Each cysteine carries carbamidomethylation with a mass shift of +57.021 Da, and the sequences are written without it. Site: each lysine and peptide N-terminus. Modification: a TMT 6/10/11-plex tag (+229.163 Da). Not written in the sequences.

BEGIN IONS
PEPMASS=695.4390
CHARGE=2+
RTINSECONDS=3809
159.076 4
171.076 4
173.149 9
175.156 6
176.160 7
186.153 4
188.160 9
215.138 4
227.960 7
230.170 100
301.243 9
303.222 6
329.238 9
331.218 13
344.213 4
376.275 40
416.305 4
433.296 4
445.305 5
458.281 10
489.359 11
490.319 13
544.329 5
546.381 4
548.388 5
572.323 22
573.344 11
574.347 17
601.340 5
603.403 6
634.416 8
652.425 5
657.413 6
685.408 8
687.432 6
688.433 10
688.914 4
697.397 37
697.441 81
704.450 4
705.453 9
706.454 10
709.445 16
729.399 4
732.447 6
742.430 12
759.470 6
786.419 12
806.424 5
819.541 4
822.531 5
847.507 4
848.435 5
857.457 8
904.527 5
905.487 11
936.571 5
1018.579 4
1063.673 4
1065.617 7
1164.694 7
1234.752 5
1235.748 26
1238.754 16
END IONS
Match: TIEIASGLK
Reliability: good, 90%
Modifications: only the fixed ones; Molecular formula: C57[13C]8H114N12[15N]2O18; Monoisotopic mass: 1388.8645 Da; Explained intensity: 27%; Backbone bonds with an ion: 6 of 8; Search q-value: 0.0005; Observed mass: 1388.863 Da
Peak labels: 376.28: y1; 489.36: y2; 546.38: y3; 704.45: y5; 331.22: b1; 573.34: b3; 344.21: y5-NH3 2+; 303.22: a1; 416.31: a2; 230.17: tag ion

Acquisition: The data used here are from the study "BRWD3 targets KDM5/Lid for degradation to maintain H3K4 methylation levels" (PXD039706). The sample material stems from Drosophila melanogaster. Experimental condition: material: embryos; time: 18-24 h after egg laying; extract: anti-HA immunoprecipitation; mixed conditions: BRWD3-HA IP and Oregon-R control IP, 3 replicates each. For digestion, trypsin was used. The instrument was Orbitrap Fusion, and the fragmentation method was HCD.